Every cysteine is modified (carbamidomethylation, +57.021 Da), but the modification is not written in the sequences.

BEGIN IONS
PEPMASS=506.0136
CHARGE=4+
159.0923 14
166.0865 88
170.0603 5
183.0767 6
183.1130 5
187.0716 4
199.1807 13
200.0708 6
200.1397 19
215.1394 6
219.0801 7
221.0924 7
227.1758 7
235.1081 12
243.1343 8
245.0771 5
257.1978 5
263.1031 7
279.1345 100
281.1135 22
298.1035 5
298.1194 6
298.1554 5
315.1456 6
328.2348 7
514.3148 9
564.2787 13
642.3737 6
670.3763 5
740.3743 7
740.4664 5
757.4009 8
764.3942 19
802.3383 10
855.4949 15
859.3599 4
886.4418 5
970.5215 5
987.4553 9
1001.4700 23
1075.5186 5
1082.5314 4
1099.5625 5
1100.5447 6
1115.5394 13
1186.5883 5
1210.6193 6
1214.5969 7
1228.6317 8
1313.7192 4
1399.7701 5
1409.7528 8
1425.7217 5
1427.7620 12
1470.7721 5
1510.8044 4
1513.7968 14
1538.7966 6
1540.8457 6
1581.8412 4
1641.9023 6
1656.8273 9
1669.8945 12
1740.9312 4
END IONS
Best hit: AKKWQDEDGKKLIEADF, 99%
Modified residues: none
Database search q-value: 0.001
Source protein: Large ribosomal subunit protein uL3 (rpl-3, P50880)
Protein's organism: Caenorhabditis elegans
Residues whose order the peaks leave open: A1-K2, G9-K10, K11-L12
Ions assigned: 159.0923 -> W immonium | 166.0865 -> y1 | 183.1130 -> b2-NH3 | 200.1397 -> b2 | 263.1031 -> y2-H2O | 281.1135 -> y2 | 328.2348 -> b3 | 514.3148 -> b4 | 642.3737 -> b5 | 740.3743 -> b6-NH3 | 757.4009 -> b6 | 886.4418 -> b7 | 1001.4700 -> b8 | 1186.5883 -> b10 | 1399.7701 -> a12 | 1409.7528 -> b12-H2O | 1427.7620 -> b12 | 1540.8457 -> b13 | 1641.9023 -> a14 | 1669.8945 -> b14 | 1740.9312 -> b15

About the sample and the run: The biological source of the sample is Caenorhabditis elegans. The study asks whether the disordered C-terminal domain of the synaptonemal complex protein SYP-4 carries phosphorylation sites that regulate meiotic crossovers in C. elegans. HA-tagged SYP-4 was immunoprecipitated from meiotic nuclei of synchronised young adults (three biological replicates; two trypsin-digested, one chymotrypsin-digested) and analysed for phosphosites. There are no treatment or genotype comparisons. Sample details: strain: syp-4::ha(ie29); gfp::cosa-1(meIs8); genotype: HA-tagged SYP-4, GFP-tagged COSA-1; material: meiotic nuclei from germline; time: young adult (48 hours after L1); medium: peptone-enriched nematode growth medium with E. coli OP50; treatment: bait: anti-HA antibody (SYP-4::HA); extract: anti-HA immunoprecipitation, in-gel digestion. Peptides were generated by digestion with chymotrypsin.